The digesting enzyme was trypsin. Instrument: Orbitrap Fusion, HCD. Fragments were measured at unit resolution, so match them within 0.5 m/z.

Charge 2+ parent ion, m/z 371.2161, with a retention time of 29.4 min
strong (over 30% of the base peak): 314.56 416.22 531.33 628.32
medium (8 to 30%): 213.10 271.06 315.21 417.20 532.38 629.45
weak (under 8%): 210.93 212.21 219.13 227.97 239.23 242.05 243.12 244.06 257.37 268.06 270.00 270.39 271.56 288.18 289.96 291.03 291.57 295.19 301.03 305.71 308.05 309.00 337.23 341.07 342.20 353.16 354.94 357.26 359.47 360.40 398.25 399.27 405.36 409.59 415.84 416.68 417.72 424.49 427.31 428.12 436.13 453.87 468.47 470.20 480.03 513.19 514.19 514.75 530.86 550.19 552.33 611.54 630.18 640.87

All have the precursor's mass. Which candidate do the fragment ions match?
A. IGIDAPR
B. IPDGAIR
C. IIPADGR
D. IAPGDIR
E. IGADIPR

B, i.e. IPDGAIR. b and y ions matched in the spectrum: 4 for A, 8 for B, 3 for C, 4 for D and 5 for E.

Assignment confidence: secure, 99%
Annotation:
y2	288.18
y6²⁺	314.56
y4-NH3	399.27
y4	416.22
y5-H2O	513.19
y5	531.33
y5 isotope	532.38
y6	628.32
y6 isotope	629.45